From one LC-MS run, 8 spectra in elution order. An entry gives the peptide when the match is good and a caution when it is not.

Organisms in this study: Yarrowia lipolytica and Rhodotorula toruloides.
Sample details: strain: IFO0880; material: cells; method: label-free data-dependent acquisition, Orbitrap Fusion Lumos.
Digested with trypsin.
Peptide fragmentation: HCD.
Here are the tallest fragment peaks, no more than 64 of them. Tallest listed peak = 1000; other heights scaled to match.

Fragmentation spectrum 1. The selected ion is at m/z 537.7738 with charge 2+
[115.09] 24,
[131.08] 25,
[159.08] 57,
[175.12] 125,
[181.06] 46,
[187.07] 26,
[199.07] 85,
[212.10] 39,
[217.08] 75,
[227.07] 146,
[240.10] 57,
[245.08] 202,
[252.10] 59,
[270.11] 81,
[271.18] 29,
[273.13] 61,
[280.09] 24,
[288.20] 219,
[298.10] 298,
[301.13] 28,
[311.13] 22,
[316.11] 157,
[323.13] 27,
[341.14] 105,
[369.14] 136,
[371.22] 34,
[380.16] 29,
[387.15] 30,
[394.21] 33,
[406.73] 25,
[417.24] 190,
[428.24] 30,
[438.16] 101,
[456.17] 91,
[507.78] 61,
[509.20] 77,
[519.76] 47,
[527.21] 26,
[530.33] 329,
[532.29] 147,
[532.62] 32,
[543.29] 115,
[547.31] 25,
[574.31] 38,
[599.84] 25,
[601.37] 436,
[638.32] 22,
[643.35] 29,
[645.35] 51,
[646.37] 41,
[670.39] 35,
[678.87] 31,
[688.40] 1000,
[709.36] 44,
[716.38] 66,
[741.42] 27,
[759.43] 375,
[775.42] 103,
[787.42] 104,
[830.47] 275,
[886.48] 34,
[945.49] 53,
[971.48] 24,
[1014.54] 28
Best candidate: EDAASALEIR
Est. probability: 99%
Alternative assignments: nothing close
Modifications: none; Chemical formula: C44H75N13O18; Measured neutral mass: 1073.533 Da; Cleavage: one end was not made by the enzyme
Assigned peaks: 131.08 -> internal-AS-CO, 159.08 -> internal-AS, 175.12 -> y1, 187.07 -> internal-DA, 217.08 -> a2, 227.07 -> b2-H2O, 245.08 -> b2, 271.18 -> y2-NH3, 288.20 -> y2, 298.10 -> b3-H2O, 316.11 -> b3, 369.14 -> b4-H2O, 371.22 -> y7-H2O 2+, 387.15 -> b4, 406.73 -> y8-H2O 2+, 417.24 -> y3, 456.17 -> b5-H2O, 527.21 -> b6-H2O, 530.33 -> y4, 601.37 -> y5, 670.39 -> y6-H2O, 688.40 -> y6, 741.42 -> y7-H2O, 759.43 -> y7, 830.47 -> y8, 945.49 -> y9

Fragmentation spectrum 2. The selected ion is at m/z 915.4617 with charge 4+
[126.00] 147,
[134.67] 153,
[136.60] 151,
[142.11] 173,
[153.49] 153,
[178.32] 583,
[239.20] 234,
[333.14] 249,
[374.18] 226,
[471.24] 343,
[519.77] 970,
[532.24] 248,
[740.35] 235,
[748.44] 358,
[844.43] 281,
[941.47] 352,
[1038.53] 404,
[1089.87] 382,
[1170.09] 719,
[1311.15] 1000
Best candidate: VYEPPVRQPAASSAPFVRPSSDPNAPPPSKPPTMS
Est. probability: 60%
Alternative assignments: something unlisted 40%
Measured neutral mass: 3657.818 Da
Assigned peaks: 471.24 -> y9 2+, 519.77 -> y10 2+, 532.24 -> y5, 844.43 -> y8, 941.47 -> y9, 1038.53 -> y10, 1089.87 -> y32 3+, 1170.09 -> b22 2+, 1311.15 -> b25 2+

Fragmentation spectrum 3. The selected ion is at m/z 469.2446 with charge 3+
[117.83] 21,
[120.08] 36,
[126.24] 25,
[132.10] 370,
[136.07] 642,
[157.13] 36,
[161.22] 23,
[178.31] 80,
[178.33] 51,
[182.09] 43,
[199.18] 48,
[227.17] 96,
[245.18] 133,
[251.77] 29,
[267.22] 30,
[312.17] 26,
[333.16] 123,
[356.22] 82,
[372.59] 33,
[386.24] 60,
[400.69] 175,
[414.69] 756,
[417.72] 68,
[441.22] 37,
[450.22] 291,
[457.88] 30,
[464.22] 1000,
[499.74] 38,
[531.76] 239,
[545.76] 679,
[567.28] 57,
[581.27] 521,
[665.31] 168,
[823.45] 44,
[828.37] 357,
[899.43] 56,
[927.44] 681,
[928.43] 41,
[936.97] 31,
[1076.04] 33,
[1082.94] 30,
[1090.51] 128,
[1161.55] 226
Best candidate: ARHGGADYVYALL
Est. probability: 99%
Alternative assignments: nothing close
Modifications: none; Chemical formula: C64H96N18O18; Measured neutral mass: 1404.712 Da; Cleavage: one end was not made by the enzyme
Assigned peaks: 132.10 -> y1, 136.07 -> immonium Y, 227.17 -> y2-H2O, 245.18 -> y2, 333.16 -> b7 2+, 414.69 -> b8 2+, 464.22 -> b9 2+, 545.76 -> b10 2+, 581.27 -> b11 2+, 665.31 -> b7, 828.37 -> b8, 927.44 -> b9, 1090.51 -> b10, 1161.55 -> b11

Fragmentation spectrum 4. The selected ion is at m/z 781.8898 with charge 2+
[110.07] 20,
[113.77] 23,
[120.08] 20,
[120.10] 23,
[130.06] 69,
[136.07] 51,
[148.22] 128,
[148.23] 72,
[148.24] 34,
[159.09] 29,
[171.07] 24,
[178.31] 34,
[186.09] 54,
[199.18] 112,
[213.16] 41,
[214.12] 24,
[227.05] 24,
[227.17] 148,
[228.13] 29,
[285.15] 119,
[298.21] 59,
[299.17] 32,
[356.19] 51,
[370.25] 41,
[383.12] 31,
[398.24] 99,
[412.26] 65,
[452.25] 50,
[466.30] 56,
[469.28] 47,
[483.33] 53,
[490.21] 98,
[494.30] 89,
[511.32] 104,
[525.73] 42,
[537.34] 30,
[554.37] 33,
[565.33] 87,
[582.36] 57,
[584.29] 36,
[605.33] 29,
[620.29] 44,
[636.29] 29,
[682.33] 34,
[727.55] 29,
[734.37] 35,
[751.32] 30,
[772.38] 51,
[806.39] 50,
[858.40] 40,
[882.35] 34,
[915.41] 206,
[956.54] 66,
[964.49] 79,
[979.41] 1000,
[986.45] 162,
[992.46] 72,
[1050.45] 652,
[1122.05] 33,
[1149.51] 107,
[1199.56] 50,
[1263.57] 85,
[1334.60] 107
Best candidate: LLANVAPMDWM[+15.9949]QR at M+2
Est. probability: 75%
Alternative assignments: LLANVAPMDW[+15.9949]MQR at M+2 10%; LLANVAPM[+15.9949]DWMQR at M+2 10%
The doubt is over which residue is modified.
Measured neutral mass: 1561.765 Da (M+2 peak)
Assigned peaks (top candidate): 159.09 -> immonium W, 186.09 -> internal-AN, 199.18 -> a2, 227.17 -> b2, 285.15 -> internal-ANV, 298.21 -> b3, 299.17 -> internal-LAN, 356.19 -> internal-ANVA, 398.24 -> internal-LANV, 412.26 -> b4, 483.33 -> a5, 490.21 -> y7 2+, 494.30 -> b5-NH3, 511.32 -> b5, 525.73 -> y8 2+, 565.33 -> b6-NH3, 582.36 -> b6, 636.29 -> y4, 751.32 -> y5, 772.38 -> precursor-NH3 2+, 882.35 -> y6, 915.41 -> y7-CH4SO, 979.41 -> y7, 986.45 -> y8-CH4SO, 1050.45 -> y8, 1149.51 -> y9, 1199.56 -> y10-CH4SO, 1263.57 -> y10, 1334.60 -> y11

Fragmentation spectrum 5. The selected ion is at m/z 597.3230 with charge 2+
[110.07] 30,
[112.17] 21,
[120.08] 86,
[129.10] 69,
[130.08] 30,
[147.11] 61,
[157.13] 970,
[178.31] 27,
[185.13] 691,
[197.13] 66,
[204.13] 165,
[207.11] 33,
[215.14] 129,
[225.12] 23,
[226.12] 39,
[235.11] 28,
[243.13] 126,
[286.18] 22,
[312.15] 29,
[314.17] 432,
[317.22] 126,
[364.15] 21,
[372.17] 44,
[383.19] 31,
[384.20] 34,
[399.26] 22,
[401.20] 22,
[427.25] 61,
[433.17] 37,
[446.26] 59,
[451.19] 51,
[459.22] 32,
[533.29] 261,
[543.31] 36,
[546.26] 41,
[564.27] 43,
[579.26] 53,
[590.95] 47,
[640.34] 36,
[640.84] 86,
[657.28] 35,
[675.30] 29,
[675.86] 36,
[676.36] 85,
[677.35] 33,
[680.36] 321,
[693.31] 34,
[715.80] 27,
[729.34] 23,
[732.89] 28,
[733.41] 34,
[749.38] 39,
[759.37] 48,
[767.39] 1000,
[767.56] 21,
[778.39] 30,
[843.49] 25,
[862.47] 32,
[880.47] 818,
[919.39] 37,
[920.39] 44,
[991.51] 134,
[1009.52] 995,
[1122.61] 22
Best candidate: ALELSFSQ[+0.9840]IGK
Est. probability: 99%
Alternative assignments: nothing close
Modifications: deamidation on Q8; Chemical formula: C54H88N12O18; Measured neutral mass: 1192.631 Da
Assigned peaks: 120.08 -> immonium F, 129.10 -> y1-H2O, 130.08 -> y1-NH3, 147.11 -> y1, 157.13 -> a2, 185.13 -> b2, 204.13 -> y2, 207.11 -> internal-SF-CO, 215.14 -> internal-LE-CO, 225.12 -> internal-LE-H2O, 235.11 -> internal-SF, 243.13 -> internal-LE, 286.18 -> a3, 314.17 -> b3, 317.22 -> y3, 364.15 -> internal-FSQ[+0.9840], 399.26 -> a4, 427.25 -> b4, 446.26 -> y4, 533.29 -> y5, 680.36 -> y6, 749.38 -> y7-H2O, 767.39 -> y7, 862.47 -> y8-H2O, 880.47 -> y8, 991.51 -> y9-H2O, 1009.52 -> y9

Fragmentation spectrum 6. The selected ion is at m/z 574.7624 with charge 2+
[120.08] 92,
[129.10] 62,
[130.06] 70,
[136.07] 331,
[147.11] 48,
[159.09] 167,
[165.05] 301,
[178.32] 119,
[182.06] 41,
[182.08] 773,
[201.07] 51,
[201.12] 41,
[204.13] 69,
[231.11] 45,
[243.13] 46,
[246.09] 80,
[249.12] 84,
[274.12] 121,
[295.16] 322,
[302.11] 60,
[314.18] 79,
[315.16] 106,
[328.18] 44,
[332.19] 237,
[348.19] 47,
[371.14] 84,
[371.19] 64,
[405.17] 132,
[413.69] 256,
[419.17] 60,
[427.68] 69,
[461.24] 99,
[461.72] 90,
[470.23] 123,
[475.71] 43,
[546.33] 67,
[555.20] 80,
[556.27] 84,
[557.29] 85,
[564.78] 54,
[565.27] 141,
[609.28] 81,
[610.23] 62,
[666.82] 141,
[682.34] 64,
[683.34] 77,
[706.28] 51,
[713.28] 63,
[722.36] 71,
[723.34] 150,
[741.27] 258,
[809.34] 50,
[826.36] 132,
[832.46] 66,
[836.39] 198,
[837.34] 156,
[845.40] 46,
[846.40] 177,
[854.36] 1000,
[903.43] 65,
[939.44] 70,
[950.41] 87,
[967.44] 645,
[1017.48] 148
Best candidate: MNGDHWLLY
Est. probability: 99%
Alternative assignments: nothing close
Modifications: none; Chemical formula: C53H73N13O14S; Measured neutral mass: 1147.510 Da; Cleavage: one end was not made by the enzyme
Assigned peaks: 136.07 -> immonium Y, 159.09 -> immonium W, 182.08 -> y1, 246.09 -> b2, 295.16 -> y2, 371.14 -> b6 2+, 419.17 -> b7-NH3 2+, 427.68 -> b7 2+, 475.71 -> b8-NH3 2+, 555.20 -> b5, 713.28 -> a6, 741.27 -> b6, 826.36 -> a7, 837.34 -> b7-NH3, 846.40 -> y6, 854.36 -> b7, 903.43 -> y7, 939.44 -> a8, 950.41 -> b8-NH3, 967.44 -> b8, 1017.48 -> y8

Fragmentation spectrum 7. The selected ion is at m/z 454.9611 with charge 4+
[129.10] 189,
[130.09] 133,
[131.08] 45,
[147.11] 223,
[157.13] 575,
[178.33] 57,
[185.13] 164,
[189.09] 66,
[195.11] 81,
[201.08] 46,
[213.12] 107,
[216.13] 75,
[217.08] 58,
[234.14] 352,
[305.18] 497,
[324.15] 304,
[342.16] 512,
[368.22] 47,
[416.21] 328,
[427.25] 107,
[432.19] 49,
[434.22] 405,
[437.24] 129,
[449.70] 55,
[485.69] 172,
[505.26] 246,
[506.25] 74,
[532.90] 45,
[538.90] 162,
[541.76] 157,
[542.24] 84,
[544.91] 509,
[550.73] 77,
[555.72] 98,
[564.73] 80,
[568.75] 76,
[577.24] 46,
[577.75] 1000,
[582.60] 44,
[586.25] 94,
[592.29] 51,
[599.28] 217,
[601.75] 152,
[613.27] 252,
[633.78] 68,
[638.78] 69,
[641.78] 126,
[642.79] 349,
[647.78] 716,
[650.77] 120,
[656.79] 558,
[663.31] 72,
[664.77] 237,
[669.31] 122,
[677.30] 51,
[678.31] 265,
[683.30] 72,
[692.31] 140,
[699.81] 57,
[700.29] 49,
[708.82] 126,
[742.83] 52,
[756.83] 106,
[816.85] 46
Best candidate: AISETISWLDASAEASK + a calcium ion in place of two protons (+37.947 Da) (site open)
Est. probability: 90%
Alternative assignments: nothing close
Measured neutral mass: 1815.815 Da
Assigned peaks: 129.10 -> y1-H2O, 130.09 -> y1-NH3, 147.11 -> y1, 157.13 -> a2, 185.13 -> b2, 216.13 -> y2-H2O, 234.14 -> y2, 305.18 -> y3, 416.21 -> y4-H2O, 434.22 -> y4, 505.26 -> y5, 592.29 -> y6, 601.75 -> y11 2+, 699.81 -> y13-H2O 2+, 708.82 -> y13 2+, 816.85 -> y15 2+

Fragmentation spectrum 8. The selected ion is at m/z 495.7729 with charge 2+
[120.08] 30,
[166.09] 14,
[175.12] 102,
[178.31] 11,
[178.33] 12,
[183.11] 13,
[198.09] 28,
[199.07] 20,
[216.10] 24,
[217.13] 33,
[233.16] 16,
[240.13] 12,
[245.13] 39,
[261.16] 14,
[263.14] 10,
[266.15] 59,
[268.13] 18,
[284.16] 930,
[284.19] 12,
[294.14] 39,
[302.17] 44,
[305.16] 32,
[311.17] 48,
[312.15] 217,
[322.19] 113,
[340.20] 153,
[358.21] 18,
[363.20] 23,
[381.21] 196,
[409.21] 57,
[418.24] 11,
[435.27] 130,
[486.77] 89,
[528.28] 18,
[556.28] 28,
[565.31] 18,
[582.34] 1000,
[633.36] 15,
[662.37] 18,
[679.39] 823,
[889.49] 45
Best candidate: unassigned
Measured neutral mass: 989.531 Da